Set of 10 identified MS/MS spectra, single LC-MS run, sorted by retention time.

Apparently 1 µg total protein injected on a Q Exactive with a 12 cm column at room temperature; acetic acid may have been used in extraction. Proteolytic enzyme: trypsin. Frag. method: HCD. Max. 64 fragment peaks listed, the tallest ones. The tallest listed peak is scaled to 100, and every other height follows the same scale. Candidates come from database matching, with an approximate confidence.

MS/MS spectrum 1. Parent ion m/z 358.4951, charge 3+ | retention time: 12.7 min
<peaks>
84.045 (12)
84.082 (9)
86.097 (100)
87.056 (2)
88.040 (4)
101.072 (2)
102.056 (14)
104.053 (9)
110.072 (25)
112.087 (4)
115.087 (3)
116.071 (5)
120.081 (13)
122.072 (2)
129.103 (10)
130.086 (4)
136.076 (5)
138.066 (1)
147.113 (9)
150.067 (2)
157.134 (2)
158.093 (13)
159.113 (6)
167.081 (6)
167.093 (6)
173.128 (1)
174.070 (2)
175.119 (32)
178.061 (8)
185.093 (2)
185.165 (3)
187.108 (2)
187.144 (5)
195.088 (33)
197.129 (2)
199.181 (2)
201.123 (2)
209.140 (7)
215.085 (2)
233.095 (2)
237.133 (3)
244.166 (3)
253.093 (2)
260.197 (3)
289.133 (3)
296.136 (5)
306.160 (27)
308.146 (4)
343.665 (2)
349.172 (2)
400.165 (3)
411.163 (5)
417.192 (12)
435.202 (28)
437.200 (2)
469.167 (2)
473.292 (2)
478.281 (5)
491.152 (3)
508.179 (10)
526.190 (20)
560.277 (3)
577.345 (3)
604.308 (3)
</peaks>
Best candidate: GHTDDIEMR
Reliability: very high, 99%
Also possible: n/a
PTMs: none | Theoretical neutral mass: 1072.4608 Da | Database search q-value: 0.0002
Annotated peaks:
84.045 imm. E-H2O
86.097 imm. L/I
88.040 imm. D
102.056 imm. E
104.053 imm. M
110.072 imm. H
112.087 imm. R-NH3
158.093 y1-NH3
167.093 a2
175.119 y1
195.088 b2
289.133 y2-NH3
296.136 b3
306.160 y2
411.163 b4
417.192 y3-H2O
435.202 y3
469.167 internal HTDD
508.179 b5-H2O
526.190 b5

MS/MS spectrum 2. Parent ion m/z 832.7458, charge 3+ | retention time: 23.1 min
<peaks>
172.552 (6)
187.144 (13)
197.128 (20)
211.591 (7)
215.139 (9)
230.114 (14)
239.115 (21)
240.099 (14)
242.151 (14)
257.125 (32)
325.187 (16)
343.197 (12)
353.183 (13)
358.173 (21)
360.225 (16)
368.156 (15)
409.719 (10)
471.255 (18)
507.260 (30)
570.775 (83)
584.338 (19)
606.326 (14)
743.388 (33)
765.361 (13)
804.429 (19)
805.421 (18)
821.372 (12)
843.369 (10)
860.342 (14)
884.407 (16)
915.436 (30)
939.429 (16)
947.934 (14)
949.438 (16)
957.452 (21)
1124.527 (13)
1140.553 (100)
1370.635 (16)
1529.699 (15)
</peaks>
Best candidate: LTQQLQQQGTTEPQGDHVC[+57.0215]TVK
Reliability: high, 90%
Also possible: n/a
PTMs: carbamidomethylation on C19 | Theoretical neutral mass: 2495.2075 Da | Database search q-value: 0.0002
Annotated peaks:
187.144 a2
197.128 b2-H2O
215.139 b2
230.114 internal TQ
242.151 internal QL
257.125 internal QQ
325.187 b3-H2O
343.197 b3
358.173 internal TQQ
471.255 b4
507.260 y4
570.775 y10(2+)
584.338 b5
606.326 y5
743.388 y6
884.407 y16-NH3(2+)
915.436 y8
947.934 y17-H2O(2+)
1140.553 y10
1370.635 y12

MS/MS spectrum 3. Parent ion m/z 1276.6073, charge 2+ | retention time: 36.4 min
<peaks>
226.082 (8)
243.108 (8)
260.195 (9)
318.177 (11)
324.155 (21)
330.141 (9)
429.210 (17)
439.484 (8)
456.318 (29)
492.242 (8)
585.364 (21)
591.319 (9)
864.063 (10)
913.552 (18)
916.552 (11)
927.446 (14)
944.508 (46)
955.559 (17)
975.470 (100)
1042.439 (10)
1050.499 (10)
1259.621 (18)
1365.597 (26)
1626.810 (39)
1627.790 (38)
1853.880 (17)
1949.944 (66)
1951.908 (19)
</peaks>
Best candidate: VSNQSSPPEPAVNESEEADEPVLK
Reliability: high, 90%
Also possible: n/a
PTMs: none | Theoretical neutral mass: 2551.1926 Da | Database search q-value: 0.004
Annotated peaks:
243.108 internal NQ
260.195 y2
324.155 internal PPE
330.141 internal SNQ
429.210 b4
456.318 y4
585.364 y5
591.319 internal PPEPAV
975.470 y18(2+)
1626.810 y15
1949.944 y18

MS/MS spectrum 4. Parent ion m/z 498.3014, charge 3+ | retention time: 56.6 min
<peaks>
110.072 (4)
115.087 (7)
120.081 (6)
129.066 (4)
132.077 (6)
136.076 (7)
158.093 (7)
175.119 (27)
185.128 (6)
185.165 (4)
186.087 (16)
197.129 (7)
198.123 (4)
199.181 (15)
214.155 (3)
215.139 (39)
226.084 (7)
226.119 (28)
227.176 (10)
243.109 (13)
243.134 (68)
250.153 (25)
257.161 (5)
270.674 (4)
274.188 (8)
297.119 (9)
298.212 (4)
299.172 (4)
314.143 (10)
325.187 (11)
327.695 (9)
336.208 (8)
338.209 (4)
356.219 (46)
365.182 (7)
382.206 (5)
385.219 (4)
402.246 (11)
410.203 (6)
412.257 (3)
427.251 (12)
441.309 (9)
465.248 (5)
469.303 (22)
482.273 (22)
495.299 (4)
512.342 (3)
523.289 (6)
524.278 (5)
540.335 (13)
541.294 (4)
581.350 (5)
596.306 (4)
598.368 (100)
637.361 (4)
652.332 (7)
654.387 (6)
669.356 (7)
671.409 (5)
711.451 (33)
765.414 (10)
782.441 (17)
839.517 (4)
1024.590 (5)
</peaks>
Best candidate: LELIANQIVPQVR
Reliability: very high, 99%
Also possible: n/a
PTMs: none | Theoretical neutral mass: 1491.8773 Da | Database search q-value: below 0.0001
Annotated peaks:
158.093 y1-NH3
175.119 y1
185.128 internal IA
186.087 internal AN
197.129 internal VP
198.123 internal PQ-CO
199.181 internal LI-CO
215.139 a2
226.119 internal PQ
227.176 internal LI
243.109 internal NQ
243.134 b2
250.153 y4(2+)
257.161 y2-NH3
274.188 y2
298.212 internal LIA
299.172 internal IAN
325.187 internal VPQ
338.209 b3-H2O
356.219 b3
385.219 y3-NH3
402.246 y3
412.257 internal LIAN
441.309 a4
469.303 b4
482.273 y4-NH3
512.342 a5
540.335 b5
598.368 y5
637.361 b6-NH3
654.387 b6
711.451 y6
765.414 b7-NH3
782.441 b7
839.517 y7
1024.590 y9

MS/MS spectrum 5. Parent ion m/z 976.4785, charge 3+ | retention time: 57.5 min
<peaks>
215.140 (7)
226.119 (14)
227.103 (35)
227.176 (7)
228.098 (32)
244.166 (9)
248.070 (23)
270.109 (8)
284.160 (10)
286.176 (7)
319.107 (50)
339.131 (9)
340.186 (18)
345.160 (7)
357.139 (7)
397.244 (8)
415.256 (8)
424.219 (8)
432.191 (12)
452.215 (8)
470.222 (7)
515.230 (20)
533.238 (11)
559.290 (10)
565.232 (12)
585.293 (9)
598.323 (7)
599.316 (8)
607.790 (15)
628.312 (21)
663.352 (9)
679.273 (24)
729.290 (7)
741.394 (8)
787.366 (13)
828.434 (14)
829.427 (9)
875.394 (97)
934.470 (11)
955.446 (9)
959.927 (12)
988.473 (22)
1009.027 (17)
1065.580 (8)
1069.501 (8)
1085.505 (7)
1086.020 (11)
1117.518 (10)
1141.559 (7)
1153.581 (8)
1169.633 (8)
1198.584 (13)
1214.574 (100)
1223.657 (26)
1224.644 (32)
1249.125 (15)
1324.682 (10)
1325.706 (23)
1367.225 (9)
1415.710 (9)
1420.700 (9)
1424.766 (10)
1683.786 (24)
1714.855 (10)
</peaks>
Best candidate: SC[+57.0215]ALTILNENKPGDSIPELPVNC[+57.0215]EEK
Reliability: very high, 99%
Also possible: n/a
PTMs: carbamidomethylation on C2 and carbamidomethylation on C23 | Theoretical neutral mass: 2926.4052 Da | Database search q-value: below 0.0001
Annotated peaks:
215.140 internal LT
227.103 internal PE
227.176 internal IL
248.070 b2
270.109 internal PGD
286.176 internal ALT
319.107 b3
340.186 internal IPE
345.160 internal C[+57.0215]AL
357.139 internal PGDS
432.191 b4
470.222 internal PGDSI
515.230 b5-H2O
533.238 b5
565.232 y4
607.790 y10(2+)
628.312 b6-H2O
679.273 y5
729.290 internal PVNC[+57.0215]EE
741.394 b7-H2O
875.394 y7
988.473 y8
1117.518 y9
1141.559 y20(2+)
1214.574 y10
1420.700 y25(2+)
1683.786 y15

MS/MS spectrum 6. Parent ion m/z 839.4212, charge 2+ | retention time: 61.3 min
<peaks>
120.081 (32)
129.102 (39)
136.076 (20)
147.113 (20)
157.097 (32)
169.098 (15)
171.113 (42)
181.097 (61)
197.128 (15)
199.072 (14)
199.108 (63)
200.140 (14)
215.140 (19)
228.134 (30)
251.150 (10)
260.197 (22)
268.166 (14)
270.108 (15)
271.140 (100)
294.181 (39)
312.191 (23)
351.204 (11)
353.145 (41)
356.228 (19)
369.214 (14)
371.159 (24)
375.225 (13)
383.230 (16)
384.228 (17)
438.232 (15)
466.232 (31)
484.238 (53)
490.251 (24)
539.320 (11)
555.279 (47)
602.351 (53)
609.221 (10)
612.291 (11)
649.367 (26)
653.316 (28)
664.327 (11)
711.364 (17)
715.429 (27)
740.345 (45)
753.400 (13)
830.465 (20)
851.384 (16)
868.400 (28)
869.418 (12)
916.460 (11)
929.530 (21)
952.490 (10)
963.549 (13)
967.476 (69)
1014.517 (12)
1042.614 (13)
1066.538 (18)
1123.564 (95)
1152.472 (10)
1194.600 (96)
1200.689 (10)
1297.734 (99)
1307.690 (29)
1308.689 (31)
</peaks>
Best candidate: GDPTLAGVVQSYDDLK
Reliability: very high, 99%
Also possible: n/a
PTMs: none | Theoretical neutral mass: 1676.8257 Da | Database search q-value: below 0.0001
Annotated peaks:
129.102 y1-H2O
136.076 imm. Y
147.113 y1
157.097 internal GV
171.113 internal PT-CO
181.097 internal PT-H2O
197.128 internal TL-H2O
199.108 internal PT
200.140 internal VQ-CO
215.140 internal TL
228.134 internal VQ
260.197 y2
270.108 b3
294.181 internal PTL-H2O
312.191 internal PTL
353.145 b4-H2O
371.159 b4
375.225 y3
383.230 internal PTLA
466.232 b5-H2O
484.238 b5
490.251 y4
539.320 internal PTLAGV
555.279 b6
612.291 b7
653.316 y5
711.364 b8
740.345 y6
753.400 y14(2+)
851.384 y7-NH3
868.400 y7
967.476 y8
1066.538 y9
1123.564 y10
1194.600 y11
1307.690 y12
1308.689 y12 isotope

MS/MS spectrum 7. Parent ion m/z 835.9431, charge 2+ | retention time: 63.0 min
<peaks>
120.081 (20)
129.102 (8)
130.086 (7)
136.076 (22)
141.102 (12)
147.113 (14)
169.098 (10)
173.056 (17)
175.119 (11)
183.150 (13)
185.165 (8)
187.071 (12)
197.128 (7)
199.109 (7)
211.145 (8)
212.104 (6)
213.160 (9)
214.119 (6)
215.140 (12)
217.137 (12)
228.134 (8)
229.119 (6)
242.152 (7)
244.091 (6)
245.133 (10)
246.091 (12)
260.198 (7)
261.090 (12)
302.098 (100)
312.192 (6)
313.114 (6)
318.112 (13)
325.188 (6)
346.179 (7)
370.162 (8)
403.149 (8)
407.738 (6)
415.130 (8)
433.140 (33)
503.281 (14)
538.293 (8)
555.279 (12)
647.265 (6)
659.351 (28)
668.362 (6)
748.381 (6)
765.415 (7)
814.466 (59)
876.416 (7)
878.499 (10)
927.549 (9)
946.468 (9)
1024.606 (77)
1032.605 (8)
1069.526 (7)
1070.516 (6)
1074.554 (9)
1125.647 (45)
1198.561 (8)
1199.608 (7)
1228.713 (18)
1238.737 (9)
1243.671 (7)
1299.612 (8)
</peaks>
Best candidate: DGEMITPLPTLNEIK
Reliability: very high, 99%
Also possible: n/a
PTMs: none | Theoretical neutral mass: 1669.8597 Da | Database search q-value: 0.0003
Annotated peaks:
129.102 y1-H2O
130.086 y1-NH3
147.113 y1
173.056 b2
183.150 internal PL-CO
187.071 internal GE
197.128 internal IT-H2O
199.109 internal TP
211.145 internal PL
215.140 internal IT
217.137 internal MI-CO
228.134 internal LN
244.091 internal NE
245.133 internal MI
260.198 y2
261.090 internal EM
302.098 b3
312.192 internal ITP
318.112 internal GEM
346.179 internal MIT
407.738 y7(2+)
415.130 b4-H2O
433.140 b4
503.281 y4
555.279 internal PTLNE
647.265 b6
668.362 internal PTLNEI
814.466 y7
927.549 y8
1024.606 y9
1125.647 y10
1238.737 y11

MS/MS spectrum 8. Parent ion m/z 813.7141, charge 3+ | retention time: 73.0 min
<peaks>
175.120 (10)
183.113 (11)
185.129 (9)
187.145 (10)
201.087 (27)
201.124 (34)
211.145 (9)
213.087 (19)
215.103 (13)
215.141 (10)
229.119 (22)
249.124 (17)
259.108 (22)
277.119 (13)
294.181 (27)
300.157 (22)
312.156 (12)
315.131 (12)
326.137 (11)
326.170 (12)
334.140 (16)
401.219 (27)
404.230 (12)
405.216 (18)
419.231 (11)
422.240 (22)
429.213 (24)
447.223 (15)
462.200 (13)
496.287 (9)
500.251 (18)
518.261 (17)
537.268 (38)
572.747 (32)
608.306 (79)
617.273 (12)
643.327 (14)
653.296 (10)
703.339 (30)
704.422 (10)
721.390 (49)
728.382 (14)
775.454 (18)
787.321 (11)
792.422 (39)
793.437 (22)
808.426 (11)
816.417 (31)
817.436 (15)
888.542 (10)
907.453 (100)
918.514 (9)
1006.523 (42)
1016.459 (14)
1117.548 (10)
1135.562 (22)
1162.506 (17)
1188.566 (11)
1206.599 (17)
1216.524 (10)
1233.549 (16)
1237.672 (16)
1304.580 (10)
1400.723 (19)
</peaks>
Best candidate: EFGIAGQNDTEAAEVDAIADQFK
Reliability: very high, 99%
Also possible: n/a
PTMs: none | Theoretical neutral mass: 2438.1238 Da | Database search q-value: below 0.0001
Annotated peaks:
185.129 internal IA
201.087 internal EA
201.124 internal EV-CO
215.103 internal VD
229.119 internal EV
249.124 a2
259.108 b2-H2O
277.119 b2
294.181 y2
300.157 internal AEV
315.131 internal ADQ
334.140 b3
404.230 y3-H2O
405.216 y3-NH3
419.231 a4
422.240 y3
429.213 b4-H2O
447.223 b4
462.200 internal ADQF
500.251 b5-H2O
518.261 b5
537.268 y4
608.306 y5
703.339 b7
721.390 y6
792.422 y7
907.453 y8
1006.523 y9
1117.548 y10-H2O
1135.562 y10
1162.506 b11
1206.599 y11
1216.524 b12-NH3
1233.549 b12
1304.580 b13

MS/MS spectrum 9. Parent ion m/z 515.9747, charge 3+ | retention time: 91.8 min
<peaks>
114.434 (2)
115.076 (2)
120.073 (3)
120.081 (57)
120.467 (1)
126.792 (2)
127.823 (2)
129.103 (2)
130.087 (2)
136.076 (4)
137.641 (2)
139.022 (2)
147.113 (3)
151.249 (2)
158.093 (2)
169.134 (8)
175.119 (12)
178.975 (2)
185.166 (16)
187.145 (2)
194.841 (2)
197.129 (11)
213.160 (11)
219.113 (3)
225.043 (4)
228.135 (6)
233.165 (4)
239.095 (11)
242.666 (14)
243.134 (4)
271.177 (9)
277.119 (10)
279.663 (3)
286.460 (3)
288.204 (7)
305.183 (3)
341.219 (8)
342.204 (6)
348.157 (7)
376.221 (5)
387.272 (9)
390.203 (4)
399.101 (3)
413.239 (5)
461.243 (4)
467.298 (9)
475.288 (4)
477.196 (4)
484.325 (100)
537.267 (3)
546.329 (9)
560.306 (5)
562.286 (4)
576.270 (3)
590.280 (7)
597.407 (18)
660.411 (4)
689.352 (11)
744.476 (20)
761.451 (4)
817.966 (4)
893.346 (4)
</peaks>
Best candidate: VLEAFEIFLPVIR
Reliability: very high, 99%
Also possible: n/a
PTMs: none | Theoretical neutral mass: 1544.8967 Da | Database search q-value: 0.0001
Annotated peaks:
120.081 imm. F
158.093 y1-NH3
169.134 internal PV-CO
175.119 y1
185.166 a2
197.129 internal PV
213.160 b2
219.113 internal AF
242.666 y4(2+)
243.134 internal LE
271.177 y2-NH3
277.119 internal FE
288.204 y2
342.204 b3
348.157 internal EAF
387.272 y3
390.203 internal FEI
413.239 b4
461.243 internal LEAF
467.298 y4-NH3
477.196 internal EAFE
484.325 y4
537.267 internal FEIF
560.306 b5
597.407 y5
689.352 b6
744.476 y6
Probable second peptide in the scan: VQLVIETTLAVAGTK (3+, m/z 514.98): y1 147.113, b2 228.135, y3 305.183, b3 341.219, y4 376.221, y5 475.288

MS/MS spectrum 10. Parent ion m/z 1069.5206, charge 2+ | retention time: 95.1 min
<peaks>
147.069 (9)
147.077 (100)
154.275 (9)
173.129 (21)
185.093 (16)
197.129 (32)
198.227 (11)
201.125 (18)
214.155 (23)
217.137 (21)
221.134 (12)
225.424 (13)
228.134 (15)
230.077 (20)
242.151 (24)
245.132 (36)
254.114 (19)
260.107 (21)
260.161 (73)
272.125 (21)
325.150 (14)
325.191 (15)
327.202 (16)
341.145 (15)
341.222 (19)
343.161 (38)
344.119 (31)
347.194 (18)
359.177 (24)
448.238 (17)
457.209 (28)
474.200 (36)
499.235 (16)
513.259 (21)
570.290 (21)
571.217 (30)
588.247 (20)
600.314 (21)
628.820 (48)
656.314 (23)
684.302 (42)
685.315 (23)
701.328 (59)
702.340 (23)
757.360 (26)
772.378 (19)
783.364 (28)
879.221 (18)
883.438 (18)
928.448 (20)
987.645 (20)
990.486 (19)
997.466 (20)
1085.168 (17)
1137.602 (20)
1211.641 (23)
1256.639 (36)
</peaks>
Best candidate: MLNDNIVQSLAGMMATTSLQ
Reliability: very high, 99%
Also possible: n/a
PTMs: none | Theoretical neutral mass: 2137.0217 Da | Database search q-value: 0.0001
Annotated peaks:
147.077 y1
173.129 internal SL-CO
201.125 internal SL
217.137 a2
228.134 internal LN
230.077 internal ND
242.151 y2-H2O
245.132 b2
260.107 internal AGM
260.161 y2
327.202 internal NIV
341.222 internal IVQ
343.161 internal LND
344.119 internal NDN
347.194 y3
359.177 b3
448.238 y4
474.200 b4
571.217 b5-NH3
588.247 b5
684.302 b6-NH3
701.328 b6
783.364 b7-NH3
928.448 b8
997.466 b9-H2O
1256.639 b12